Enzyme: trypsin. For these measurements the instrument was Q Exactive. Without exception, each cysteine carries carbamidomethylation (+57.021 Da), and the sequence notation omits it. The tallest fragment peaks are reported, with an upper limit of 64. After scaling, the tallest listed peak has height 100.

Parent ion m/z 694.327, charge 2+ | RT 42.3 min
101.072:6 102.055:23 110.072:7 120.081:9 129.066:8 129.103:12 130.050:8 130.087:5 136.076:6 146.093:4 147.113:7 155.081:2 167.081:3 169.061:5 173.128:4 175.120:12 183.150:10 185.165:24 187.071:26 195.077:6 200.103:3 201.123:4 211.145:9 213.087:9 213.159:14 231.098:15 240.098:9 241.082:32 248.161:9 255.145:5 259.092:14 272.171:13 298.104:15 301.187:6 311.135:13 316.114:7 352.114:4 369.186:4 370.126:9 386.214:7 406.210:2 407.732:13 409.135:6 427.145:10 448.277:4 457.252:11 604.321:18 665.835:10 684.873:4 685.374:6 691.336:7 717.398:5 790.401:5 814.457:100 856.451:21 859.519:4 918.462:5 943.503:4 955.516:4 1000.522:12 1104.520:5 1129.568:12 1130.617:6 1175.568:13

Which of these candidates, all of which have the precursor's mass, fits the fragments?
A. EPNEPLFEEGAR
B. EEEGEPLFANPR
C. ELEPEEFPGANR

B - EEEGEPLFANPR. A count of matched b and y ions gives 2 for A, 12 for B and 1 for C.

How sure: near certain, 99%
Annotated peaks:
mz,ion
102.055,a1
120.081,Imm-F
169.061,int. EG-18
175.120,y1
183.150,int. PL-28
187.071,int. EG
211.145,int. PL
231.098,a2
241.082,b2-18
255.145,y2-17
259.092,b2
272.171,y2
298.104,int. EEG-18
316.114,int. EEG
369.186,y3-17
370.126,b3-18
386.214,y3
407.732,y7^2
427.145,b4-18
457.252,y4
604.321,y5
717.398,y6
814.457,y7
943.503,y8
1000.522,y9
1129.568,y10